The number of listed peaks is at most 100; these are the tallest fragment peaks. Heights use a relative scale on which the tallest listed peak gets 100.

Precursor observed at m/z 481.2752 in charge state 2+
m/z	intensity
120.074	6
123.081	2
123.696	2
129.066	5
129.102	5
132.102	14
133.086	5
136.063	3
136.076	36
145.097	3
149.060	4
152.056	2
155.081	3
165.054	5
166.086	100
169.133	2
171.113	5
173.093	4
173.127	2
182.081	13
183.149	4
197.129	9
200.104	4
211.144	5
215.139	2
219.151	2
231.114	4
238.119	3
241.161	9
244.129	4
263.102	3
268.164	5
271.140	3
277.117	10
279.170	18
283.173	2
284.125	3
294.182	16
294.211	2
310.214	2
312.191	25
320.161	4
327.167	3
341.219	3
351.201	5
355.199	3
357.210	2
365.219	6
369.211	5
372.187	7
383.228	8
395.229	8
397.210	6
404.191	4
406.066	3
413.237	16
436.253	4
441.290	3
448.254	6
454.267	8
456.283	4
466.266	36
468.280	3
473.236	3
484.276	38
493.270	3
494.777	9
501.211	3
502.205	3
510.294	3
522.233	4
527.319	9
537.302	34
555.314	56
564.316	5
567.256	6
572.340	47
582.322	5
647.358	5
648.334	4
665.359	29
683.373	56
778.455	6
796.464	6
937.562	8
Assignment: TPLTAAQLF (confidence 99%)
Monoisotopic mass: 960.5280 Da | Error: +8.1 ppm | Organism: Homo sapiens
Peaks accounted for: {"166.086": "y1", "555.314": "b6", "683.373": "b7", "484.276": "b5", "466.266": "b5-H2O", "537.302": "b6-H2O", "665.359": "b7-H2O", "312.191": "b3", "279.170": "y2", "413.237": "b4", "294.182": "b3-H2O", "197.129": "internal-LT-H2O", "527.319": "a6", "454.267": "internal-PLTAA", "383.228": "internal-PLTA", "395.229": "b4-H2O", "372.187": "internal-TAAQ", "171.113": "a2", "582.322": "internal-PLTAAQ", "211.144": "internal-PL", "200.104": "internal-AQ", "173.093": "internal-TA", "183.149": "internal-PL-CO", "244.129": "internal-TAA", "456.283": "a5", "155.081": "internal-TA-H2O", "145.097": "internal-TA-CO", "271.140": "internal-AAQ", "215.139": "internal-LT", "357.210": "internal-LTAA"}

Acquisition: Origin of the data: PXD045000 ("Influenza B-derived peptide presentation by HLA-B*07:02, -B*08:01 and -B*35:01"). Origin (species): Homo sapiens. Enzyme: none (no digestion step). Measurements were performed with Q Exactive as the instrument.